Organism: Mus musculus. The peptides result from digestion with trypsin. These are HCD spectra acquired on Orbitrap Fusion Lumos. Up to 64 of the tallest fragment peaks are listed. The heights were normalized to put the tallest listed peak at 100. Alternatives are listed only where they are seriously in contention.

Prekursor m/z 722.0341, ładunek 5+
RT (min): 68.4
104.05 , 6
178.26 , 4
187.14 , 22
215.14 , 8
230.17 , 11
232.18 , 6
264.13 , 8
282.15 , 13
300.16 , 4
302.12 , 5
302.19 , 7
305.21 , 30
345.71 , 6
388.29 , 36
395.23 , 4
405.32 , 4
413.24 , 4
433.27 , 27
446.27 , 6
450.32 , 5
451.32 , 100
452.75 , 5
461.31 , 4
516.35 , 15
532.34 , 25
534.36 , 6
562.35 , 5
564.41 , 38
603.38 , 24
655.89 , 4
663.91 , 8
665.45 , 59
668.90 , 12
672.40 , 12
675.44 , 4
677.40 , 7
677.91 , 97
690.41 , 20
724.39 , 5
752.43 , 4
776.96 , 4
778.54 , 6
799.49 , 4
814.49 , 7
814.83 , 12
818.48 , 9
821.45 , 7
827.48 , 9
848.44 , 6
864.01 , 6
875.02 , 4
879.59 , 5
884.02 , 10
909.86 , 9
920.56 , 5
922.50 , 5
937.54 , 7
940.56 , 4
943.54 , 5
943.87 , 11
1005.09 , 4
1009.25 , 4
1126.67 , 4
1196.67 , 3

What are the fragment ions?
451.32 y1, 564.41 y2, 665.45 y3, 778.54 y4, 879.59 y5, 799.49 y9^2+, 864.01 y10^2+, 920.56 y11^2+, 1126.67 y15^2+, 433.27 b1, 532.34 b2, 603.38 b3, 690.41 b4, 821.45 b5, 922.50 b6, 677.91 b7^2+, 776.96 b9^2+, 827.48 b10^2+, 884.02 b11^2+, 940.56 b12^2+, 1005.09 b13^2+, 814.49 b14^3+, 909.86 b17^3+, 943.54 b18^3+, 672.40 b4-H2O, 668.90 b7-H2O^2+, 818.48 b10-H2O^2+, 875.02 b11-H2O^2+, 187.14 int(TI-CO), 215.14 int(TI), 282.15 int(PTT-H2O), 300.16 int(PTT), 413.24 int(PTTI), 516.35 int(TK(tmtpro)-H2O), 534.36 int(TK(tmtpro)), 562.35 int(EK(tmtpro)), 675.44 int(IEK(tmtpro)), 752.43 int(SMTK(tmtpro)), 104.05 Imm-M, 305.21 cleaved tag, 814.83 b14^3+ isotope, 943.87 b18^3+ isotope

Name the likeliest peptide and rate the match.
(tmtpro)-QVASMTK(tmtpro)PTTIIEK(tmtpro)NGDTITIK(tmtpro) 99%

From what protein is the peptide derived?
Fatty acid-binding protein, heart (Fabp3, P11404), residues 32 to 53.

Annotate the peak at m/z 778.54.
Identity of m/z 778.54: y4 - the last 4 residues (ITIK), charge 1+.